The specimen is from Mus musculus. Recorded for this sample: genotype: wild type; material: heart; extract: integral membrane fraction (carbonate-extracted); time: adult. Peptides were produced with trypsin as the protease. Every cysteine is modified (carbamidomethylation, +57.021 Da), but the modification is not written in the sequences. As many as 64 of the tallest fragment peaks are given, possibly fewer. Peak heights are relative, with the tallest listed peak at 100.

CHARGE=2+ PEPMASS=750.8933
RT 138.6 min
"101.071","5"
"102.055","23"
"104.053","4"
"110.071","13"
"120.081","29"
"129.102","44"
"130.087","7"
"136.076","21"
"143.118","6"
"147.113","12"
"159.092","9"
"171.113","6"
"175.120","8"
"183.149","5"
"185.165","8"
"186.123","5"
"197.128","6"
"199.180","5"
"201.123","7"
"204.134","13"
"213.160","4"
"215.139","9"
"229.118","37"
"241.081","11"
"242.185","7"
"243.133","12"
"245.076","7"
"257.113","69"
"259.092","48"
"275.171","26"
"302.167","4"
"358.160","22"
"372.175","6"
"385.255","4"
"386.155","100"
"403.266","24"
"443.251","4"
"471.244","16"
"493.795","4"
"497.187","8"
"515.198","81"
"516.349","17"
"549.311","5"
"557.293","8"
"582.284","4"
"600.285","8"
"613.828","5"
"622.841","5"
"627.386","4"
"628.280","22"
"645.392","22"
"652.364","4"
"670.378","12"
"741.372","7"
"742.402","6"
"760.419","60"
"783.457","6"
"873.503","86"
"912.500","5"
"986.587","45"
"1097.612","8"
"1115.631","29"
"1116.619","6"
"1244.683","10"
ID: (+27.99)-DIEEIIDELKAGK (0.85)
Mods: formylation on the N-terminus; Share of listed intensity explained: 84%; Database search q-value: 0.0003; Source protein: NADH dehydrogenase [ubiquinone] flavoprotein 2, mitochondrial (Ndufv2, Q9D6J6); Precursor neutral mass: 1499.772 Da; Residues the ladder does not order: D1-I2
Fragment annotation: b3 (386.155); y8 (873.503); b4 (515.198); b2 (257.113); y7 (760.419); internal EE (259.092); y9 (986.587); y1-H2O (129.102); a2 (229.118); y10 (1115.631); y3 (275.171); y4 (403.266); Imm-E (102.055); b5 (628.280); a3 (358.160); y6 (645.392); y5 (516.349); internal EIID (471.244); y2 (204.134); y1 (147.113); internal IE (243.133); y12-H2O++ (670.378); internal EE-H2O (241.081); y11 (1244.683); internal IE-CO (215.139); b4-H2O (497.187); a5 (600.285); y10-H2O (1097.612); internal DE (245.076); internal LK (242.185); y1-NH3 (130.087); b6 (741.372); internal IEE (372.175); y7-H2O (742.402); y10-H2O++ (549.311); y2-H2O (186.123); y11++ (622.841); y6-H2O (627.386); y9++ (493.795); y4-H2O (385.255)